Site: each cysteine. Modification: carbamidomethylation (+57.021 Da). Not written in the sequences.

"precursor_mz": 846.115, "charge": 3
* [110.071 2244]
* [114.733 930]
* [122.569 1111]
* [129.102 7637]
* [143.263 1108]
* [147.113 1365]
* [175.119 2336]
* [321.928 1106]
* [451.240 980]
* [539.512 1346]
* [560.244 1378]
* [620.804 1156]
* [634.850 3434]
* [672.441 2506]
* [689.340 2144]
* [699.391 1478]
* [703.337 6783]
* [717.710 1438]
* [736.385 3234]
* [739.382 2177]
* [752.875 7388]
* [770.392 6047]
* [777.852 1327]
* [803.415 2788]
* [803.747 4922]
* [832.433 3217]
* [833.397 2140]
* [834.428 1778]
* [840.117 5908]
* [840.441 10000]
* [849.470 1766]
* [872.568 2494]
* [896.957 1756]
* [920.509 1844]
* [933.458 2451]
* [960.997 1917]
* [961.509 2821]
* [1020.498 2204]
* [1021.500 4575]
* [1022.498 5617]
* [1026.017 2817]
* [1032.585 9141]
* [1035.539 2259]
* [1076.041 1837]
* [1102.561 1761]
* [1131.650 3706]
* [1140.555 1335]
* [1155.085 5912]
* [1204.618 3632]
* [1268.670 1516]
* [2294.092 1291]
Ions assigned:
y1 175.12
y6 672.44
y8 872.57
y9 1032.59
y10 1131.65
y11²⁺ 634.85
y12²⁺ 699.39
y14²⁺ 832.43
y15²⁺ 896.96
y16²⁺ 961.00
y18²⁺ 1076.04
y20²⁺ 1155.09
y20³⁺ 770.39
y21²⁺ 1204.62
y21³⁺ 803.42
b12²⁺ 703.34
b13²⁺ 752.88
parent-H2O³⁺ 840.12
parent-NH3³⁺ 840.44
parent²⁺ 1268.67
immonium H 110.07
y21³⁺ 13C 803.75
Match: KVGTTEKEHEEHVCSILASLLR
ID confidence: 99%
Could also be: -
Mods: only the fixed ones; Calculated monoisotopic mass: 2535.3115 Da; Share of listed intensity explained: 59%; Cleavages seen: 13 of 21; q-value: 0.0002; From protein: Beta-catenin-like protein 1 (Ctnnbl1, Q9CWL8); Position in protein: 395-416; Organism: Mus musculus; Order taken from the database: G3-T4, T5-E6, H9-E10, S15-I16, L17-L21

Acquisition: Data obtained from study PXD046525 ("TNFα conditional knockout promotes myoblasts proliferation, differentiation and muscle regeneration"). Organism(s): Mus musculus. The sample: material: primary myoblasts; genotype: floxed control (Tnf flox); time: 2 days differentiation; extract: nuclear protein fraction. Protease: trypsin. Fragmentation: HCD; instrument: Orbitrap Exploris 480.